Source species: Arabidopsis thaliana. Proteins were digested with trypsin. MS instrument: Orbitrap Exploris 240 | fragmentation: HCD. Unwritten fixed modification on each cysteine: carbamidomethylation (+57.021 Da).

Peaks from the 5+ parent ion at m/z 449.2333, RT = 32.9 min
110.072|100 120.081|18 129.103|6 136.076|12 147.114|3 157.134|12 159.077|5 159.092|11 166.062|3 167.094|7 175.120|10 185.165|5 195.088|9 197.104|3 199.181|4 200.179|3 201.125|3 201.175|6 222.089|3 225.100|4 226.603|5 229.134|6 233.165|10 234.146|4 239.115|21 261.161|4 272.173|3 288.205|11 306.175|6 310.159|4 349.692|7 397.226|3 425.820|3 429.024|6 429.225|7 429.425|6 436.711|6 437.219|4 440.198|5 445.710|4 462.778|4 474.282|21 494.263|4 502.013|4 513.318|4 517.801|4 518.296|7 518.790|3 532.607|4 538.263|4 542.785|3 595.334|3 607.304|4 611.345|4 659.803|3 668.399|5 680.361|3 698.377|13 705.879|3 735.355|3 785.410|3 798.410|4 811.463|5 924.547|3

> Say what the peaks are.
y1 175.12; y2 288.21; y3 474.28; y4 611.35; y4^2 306.18; y5 698.38; y5^2 349.69; y6 811.46; y7 924.55; y7^2 462.78; y9^2 595.33; y9^3 397.23; y12^3 494.26; y13^2 798.41; y13^3 532.61; y15^3 607.30; y18^5 429.02; b2 239.12; b9^2 445.71; b12^2 659.80; b12^3 440.20; y3-NH3^2 229.13; y5-H2O 680.36; y8-H2O^2 517.80; y8-NH3^2 518.30; b9-H2O^2 436.71; internal SH-CO 197.10; internal IS 201.13; internal SH 225.10; immonium H 110.07; immonium Y 136.08; immonium W 159.09; y18^5 13C 429.23; y18^5 13C2 429.43

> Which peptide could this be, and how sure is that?
1. THAISHDAGYHQLISHWLR (prob. 99%)